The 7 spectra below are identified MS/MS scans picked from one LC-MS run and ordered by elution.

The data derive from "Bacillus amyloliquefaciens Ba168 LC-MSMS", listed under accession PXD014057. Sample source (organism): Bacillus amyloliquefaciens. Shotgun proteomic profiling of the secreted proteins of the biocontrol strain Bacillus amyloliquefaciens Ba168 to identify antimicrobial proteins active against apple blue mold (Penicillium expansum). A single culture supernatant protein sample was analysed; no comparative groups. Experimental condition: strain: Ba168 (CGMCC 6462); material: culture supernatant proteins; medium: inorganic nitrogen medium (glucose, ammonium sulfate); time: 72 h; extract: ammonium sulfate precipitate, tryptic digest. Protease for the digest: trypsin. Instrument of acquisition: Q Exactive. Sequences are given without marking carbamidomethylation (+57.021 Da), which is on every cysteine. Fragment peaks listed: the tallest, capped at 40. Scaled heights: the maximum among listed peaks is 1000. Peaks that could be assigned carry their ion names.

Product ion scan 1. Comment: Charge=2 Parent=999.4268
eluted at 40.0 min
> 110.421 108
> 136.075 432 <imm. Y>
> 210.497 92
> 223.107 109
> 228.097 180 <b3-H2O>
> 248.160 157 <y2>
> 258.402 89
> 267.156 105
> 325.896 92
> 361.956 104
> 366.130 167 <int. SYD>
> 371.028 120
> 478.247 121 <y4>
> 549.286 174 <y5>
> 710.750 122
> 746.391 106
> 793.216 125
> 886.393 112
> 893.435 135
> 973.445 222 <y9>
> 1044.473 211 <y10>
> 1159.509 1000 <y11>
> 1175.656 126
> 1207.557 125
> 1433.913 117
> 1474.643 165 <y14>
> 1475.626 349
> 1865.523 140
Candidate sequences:
- GTSYDSDIDASSSYATETK	90%

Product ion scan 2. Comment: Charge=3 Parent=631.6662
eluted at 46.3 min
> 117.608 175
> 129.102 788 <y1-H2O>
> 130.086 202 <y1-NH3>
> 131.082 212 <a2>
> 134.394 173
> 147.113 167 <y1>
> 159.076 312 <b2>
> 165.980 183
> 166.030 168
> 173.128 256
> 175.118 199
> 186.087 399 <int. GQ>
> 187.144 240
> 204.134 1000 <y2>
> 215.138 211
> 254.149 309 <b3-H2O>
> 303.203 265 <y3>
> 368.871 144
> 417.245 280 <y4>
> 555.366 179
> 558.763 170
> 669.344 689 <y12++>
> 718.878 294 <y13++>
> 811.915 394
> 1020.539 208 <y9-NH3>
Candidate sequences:
- ASIGQVGNEQHELINVGK	90%

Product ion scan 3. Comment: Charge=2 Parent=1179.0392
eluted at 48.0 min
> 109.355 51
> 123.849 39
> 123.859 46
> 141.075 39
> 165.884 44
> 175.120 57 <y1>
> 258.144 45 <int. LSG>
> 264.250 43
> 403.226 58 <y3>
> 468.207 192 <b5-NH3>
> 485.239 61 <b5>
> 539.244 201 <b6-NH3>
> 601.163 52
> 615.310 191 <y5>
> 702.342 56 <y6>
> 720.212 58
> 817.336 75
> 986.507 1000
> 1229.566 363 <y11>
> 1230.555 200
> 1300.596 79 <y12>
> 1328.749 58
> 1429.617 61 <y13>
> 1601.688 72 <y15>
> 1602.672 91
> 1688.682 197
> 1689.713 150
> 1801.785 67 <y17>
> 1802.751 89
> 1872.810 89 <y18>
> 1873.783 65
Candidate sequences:
- QADGLALSGDEAPEETASPDVER	90%

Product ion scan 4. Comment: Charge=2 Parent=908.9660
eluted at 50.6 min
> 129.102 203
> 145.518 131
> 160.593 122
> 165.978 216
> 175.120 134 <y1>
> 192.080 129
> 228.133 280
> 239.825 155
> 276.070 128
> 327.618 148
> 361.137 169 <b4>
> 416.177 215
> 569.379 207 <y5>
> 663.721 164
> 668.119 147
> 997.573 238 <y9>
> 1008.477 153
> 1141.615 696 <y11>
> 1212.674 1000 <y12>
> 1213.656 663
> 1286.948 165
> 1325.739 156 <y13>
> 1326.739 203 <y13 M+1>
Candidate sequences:
- ASSDMIAGSVNTNPVVVR	90%

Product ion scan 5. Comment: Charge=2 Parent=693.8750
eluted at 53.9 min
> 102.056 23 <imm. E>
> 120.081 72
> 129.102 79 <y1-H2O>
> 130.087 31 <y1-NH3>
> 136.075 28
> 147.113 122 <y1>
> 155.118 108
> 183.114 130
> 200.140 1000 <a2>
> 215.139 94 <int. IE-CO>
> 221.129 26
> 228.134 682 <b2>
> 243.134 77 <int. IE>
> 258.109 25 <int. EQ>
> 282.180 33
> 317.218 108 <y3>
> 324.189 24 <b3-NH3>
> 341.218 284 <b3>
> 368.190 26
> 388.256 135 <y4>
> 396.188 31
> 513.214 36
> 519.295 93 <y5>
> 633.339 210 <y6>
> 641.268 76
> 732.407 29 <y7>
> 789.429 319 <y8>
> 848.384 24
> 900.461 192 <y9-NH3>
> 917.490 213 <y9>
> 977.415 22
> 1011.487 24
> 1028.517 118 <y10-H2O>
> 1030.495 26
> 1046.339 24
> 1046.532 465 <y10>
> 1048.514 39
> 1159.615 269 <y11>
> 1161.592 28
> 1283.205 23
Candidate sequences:
- NLIEQGVNMAGIK	99%

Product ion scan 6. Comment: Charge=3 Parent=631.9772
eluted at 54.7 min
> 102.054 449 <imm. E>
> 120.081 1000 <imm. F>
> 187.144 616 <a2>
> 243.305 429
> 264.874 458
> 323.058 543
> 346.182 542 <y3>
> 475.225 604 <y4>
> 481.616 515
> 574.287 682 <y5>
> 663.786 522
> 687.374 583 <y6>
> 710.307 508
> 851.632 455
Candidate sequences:
- TLEEGQSVSFEIVEGNR	90%

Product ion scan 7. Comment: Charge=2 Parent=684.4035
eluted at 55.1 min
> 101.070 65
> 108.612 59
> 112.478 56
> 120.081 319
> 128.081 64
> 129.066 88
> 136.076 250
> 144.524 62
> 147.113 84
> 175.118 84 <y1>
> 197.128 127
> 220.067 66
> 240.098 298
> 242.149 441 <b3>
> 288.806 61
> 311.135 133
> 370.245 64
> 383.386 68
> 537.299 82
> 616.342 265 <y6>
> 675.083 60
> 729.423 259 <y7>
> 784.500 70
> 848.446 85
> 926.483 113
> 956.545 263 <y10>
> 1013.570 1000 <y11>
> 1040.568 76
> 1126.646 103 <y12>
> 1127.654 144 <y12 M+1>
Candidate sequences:
- AAVIGGGLLGLEAAR	90%